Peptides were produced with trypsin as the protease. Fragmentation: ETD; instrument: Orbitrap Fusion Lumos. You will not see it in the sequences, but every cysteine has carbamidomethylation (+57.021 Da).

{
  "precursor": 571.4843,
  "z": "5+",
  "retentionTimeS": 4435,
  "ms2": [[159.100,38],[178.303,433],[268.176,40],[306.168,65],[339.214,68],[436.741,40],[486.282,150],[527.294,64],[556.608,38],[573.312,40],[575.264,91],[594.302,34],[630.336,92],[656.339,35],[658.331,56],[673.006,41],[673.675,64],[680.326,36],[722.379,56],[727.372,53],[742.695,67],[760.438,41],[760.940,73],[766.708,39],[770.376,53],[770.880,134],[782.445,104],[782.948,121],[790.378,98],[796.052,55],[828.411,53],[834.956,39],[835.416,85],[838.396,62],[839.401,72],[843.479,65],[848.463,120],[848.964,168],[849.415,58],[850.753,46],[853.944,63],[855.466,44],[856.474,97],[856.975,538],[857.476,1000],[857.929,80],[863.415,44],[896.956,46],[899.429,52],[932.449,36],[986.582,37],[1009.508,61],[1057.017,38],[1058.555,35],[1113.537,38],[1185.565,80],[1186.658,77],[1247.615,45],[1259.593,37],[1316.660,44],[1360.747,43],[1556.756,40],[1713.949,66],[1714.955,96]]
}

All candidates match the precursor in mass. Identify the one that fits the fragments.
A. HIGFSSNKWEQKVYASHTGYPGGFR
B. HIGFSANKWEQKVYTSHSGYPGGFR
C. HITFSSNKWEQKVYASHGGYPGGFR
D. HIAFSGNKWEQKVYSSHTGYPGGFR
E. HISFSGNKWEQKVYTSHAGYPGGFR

HIAFSGNKWEQKVYSSHTGYPGGFR, listed as D. Looking at matched c and z ions, we get 8 for A, 14 for B, 6 for C, 21 for D and 5 for E.

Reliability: firm, 99%
Annotated peaks:
  159.100 z1
  306.168 z2
  680.326 z6
  838.396 z8
  575.264 z11²⁺
  770.376 z14²⁺
  556.608 z15³⁺
  790.378 z21³⁺
  839.401 z22³⁺
  268.176 c2
  339.214 c3
  486.282 c4
  573.312 c5
  630.336 c6
  436.741 c8²⁺
  1058.555 c9
  594.302 c10²⁺
  658.331 c11²⁺
  722.379 c12²⁺
  896.956 c15²⁺
  673.006 c17³⁺